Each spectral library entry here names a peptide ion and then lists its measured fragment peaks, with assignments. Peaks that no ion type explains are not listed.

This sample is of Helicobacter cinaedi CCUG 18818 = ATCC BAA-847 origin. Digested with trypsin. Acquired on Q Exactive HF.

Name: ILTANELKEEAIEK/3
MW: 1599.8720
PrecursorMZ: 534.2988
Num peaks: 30
129.102 446 y1-18
130.087 212 y1-17
145.097 190 int. TA-28
147.113 320 y1
173.092 136 int. TA
187.144 88 int. LT-28
197.129 80 int. LT-18
199.181 999 a2
215.139 102 int. LT
227.175 264 b2
244.093 140 int. NE
258.145 367 y2-18
276.155 275 y2
287.137 81 int. TAN
357.175 86 int. NEL
389.239 92 y3
416.177 158 int. TANE
460.277 120 y4
571.311 169 b10^2
589.319 90 y5
601.817 188 y10^2
637.335 204 y11^2
687.860 429 y12^2
700.353 122 y6-18
718.361 266 y6
744.402 149 y13^2
846.458 333 y7
959.541 243 y8
1088.585 97 y9
1202.628 107 y10
ID confidence: almost certain

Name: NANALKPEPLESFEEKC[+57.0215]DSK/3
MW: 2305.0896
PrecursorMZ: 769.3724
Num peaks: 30
120.081 243 immonium F
129.102 999 y1-18
147.113 161 y1
158.092 689 a2
186.087 783 b2
199.108 163 int. PE-28
216.135 124 y2-18
227.101 233 int. PE
234.145 697 y2
283.103 112 b3-17
299.171 175 int. NAL
300.130 300 b3
340.187 169 int. EPL
354.140 119 b4-17
371.166 599 b4
484.251 180 b5
509.201 350 y4
565.245 130 y9^2
637.295 313 y5
734.834 442 y12^2
766.338 334 y6
838.445 236 b8
847.888 394 y14^2
895.380 421 y7
911.929 259 y15^2
1042.452 275 y8
1129.479 451 y9
1258.525 282 y10
1468.666 277 y12
1694.753 232 y14
ID confidence: almost certain

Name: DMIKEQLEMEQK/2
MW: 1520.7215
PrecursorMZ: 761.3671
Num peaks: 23
129.102 999 y1-18
130.086 224 y1-17
147.113 337 y1
219.080 513 a2
242.186 97 int. IK
247.074 541 b2
257.161 202 y2-18
258.145 350 y2-17
275.171 193 y2
360.160 105 b3
386.202 178 y3-18
535.257 201 y4
581.792 267 y9^2
599.289 99 b5-18
617.298 108 b5
664.295 152 y5
777.372 237 y6
888.415 277 y7-17
905.441 182 y7
1016.470 138 y8-18
1034.487 513 y8
1145.550 93 y9-17
1162.575 396 y9
ID confidence: almost certain